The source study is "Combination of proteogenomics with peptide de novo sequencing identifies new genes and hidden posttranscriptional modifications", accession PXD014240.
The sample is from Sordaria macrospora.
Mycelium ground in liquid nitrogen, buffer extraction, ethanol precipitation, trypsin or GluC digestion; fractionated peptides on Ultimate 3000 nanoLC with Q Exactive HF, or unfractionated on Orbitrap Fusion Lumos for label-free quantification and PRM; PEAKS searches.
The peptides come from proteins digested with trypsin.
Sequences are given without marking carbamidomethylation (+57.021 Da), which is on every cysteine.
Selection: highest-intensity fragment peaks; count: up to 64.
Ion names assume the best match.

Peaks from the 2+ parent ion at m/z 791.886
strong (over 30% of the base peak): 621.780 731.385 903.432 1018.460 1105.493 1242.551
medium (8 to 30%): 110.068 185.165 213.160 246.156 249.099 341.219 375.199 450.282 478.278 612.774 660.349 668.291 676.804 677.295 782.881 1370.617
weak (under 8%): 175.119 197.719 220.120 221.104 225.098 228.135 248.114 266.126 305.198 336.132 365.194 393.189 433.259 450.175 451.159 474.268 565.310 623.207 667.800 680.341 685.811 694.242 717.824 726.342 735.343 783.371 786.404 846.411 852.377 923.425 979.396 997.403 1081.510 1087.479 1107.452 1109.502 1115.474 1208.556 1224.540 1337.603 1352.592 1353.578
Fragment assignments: 175.119 (y1), 246.156 (y2), 375.199 (y3), 474.268 (y4), 660.349 (y5), 731.385 (y6), 846.411 (y7), 903.432 (y8), 1018.460 (y9), 1105.493 (y10), 1242.551 (y11), 621.780 (y11^2), 1370.617 (y12), 685.811 (y12^2), 735.343 (y13^2), 213.160 (b2), 341.219 (b3), 478.278 (b4), 565.310 (b5), 680.341 (b6), 923.425 (b9), 1109.502 (b10), 1337.603 (b12), 1087.479 (y10-H2O), 1224.540 (y11-H2O), 612.774 (y11-H2O^2), 1352.592 (y12-H2O), 1353.578 (y12-NH3), 676.804 (y12-H2O^2), 677.295 (y12-NH3^2), 726.342 (y13-H2O^2), 185.165 (a2), 450.282 (a4), 1081.510 (a10), 782.881 (prec-H2O^2), 783.371 (prec-NH3^2), 225.098 (int HS), 228.135 (int VQ), 266.126 (int QH), 365.194 (int VQH)
Best hit: IVQHSN[Deamidated]GDAWVEAR (confidence 99%)
PTMs: deamidation on N6
Chemical formula: C68H103N21O23
Monoisotopic mass: 1581.7536 Da
Share of listed intensity explained: 85%
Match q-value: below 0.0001